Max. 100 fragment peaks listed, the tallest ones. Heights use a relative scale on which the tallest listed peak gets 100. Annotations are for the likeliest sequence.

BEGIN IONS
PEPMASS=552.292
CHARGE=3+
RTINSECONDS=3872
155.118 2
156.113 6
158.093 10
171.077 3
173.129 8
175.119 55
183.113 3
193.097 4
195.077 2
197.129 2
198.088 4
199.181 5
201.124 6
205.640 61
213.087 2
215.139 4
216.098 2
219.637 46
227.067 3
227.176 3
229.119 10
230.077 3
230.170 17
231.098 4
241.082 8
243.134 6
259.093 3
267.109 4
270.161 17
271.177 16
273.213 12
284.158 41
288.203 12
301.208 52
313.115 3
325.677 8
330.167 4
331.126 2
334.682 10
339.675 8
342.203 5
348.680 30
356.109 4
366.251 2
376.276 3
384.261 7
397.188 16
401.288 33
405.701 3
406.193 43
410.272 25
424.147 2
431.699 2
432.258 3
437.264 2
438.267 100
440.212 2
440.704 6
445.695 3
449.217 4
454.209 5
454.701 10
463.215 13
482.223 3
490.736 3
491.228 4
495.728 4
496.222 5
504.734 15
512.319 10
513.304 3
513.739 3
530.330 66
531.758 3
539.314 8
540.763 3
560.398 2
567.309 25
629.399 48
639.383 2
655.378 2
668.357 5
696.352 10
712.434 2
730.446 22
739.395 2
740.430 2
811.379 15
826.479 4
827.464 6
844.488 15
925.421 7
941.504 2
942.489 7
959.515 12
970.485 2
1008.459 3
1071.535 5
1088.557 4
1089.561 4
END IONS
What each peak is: 175.119 y1, 288.203 y2, 401.288 y3, 530.330 y4, 629.399 y5, 730.446 y6, 844.488 y7, 959.515 y8, 1088.557 y9, 301.208 b1, 438.267 b2, 219.637 b2²⁺, 567.309 b3, 284.158 b3²⁺, 696.352 b4, 348.680 b4²⁺, 811.379 b5, 406.193 b5²⁺, 925.421 b6, 463.215 b6²⁺, 513.739 b7²⁺, 158.093 y1-NH3, 271.177 y2-NH3, 384.261 y3-NH3, 512.319 y4-H2O, 513.304 y4-NH3, 712.434 y6-H2O, 826.479 y7-H2O, 827.464 y7-NH3, 941.504 y8-H2O, 942.489 y8-NH3, 1071.535 y9-NH3, 339.675 b4-H2O²⁺, 397.188 b5-H2O²⁺, 454.209 b6-H2O²⁺, 454.701 b6-NH3²⁺, 1008.459 b7-H2O, 504.734 b7-H2O²⁺, 273.213 a1, 410.272 a2, 539.314 a3, 668.357 a4, 173.129 int TV-CO, 183.113 int TV-H2O, 198.088 int NT-H2O, 199.181 int LL-CO, 201.124 int TV, 215.139 int EL-CO, 216.098 int NT, 227.176 int LL, 229.119 int VE, 230.077 int DN, 231.098 int EE-CO, 241.082 int EE-H2O, 243.134 int EL, 259.093 int EE, 267.109 int HE, 313.115 int DNT-H2O, 330.167 int TVE, 331.126 int DNT, 342.203 int VEL, 230.170 intact tag, 1089.561 y9 isotope
Likeliest peptide: [+229.1629]-AHEEDNTVELLR, probability 99%
Formula: C67[13C]4H116N19[15N]O25
Calculated mass: 1653.8525 Da
Explained intensity: 83%
Taxon: Mus musculus

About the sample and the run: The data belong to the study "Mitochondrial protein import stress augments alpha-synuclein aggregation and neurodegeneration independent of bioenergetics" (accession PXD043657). The analysed material came from Mus musculus. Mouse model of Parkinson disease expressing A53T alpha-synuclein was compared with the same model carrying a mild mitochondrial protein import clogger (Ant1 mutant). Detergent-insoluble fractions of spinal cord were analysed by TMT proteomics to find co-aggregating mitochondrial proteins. Sample conditions: material: spinal cord, Triton X-100 insoluble fraction; extract: 0.5% Triton X-100 insoluble fraction. For digestion, trypsin was used. Source instrument: Orbitrap Fusion Lumos.